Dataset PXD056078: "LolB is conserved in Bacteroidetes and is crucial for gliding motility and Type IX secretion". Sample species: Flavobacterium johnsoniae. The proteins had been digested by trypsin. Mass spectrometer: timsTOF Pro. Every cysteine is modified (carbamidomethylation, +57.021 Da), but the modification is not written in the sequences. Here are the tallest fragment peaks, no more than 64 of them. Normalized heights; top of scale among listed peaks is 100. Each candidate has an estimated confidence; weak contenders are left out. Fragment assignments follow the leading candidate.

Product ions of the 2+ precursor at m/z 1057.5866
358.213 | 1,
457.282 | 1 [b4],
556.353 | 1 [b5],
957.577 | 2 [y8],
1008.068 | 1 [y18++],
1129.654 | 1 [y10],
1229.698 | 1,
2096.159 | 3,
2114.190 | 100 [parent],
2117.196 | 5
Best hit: VPFIVDNTVATPYLLNPIK
Match probability: 0.90
Runners-up: none found
Modifications: none; Formula: C101H160N22O27; Calculated mass: 2113.1823 Da; Mass error: -11.2 ppm; Matched intensity: 91%; Bonds covered: 5 of 18; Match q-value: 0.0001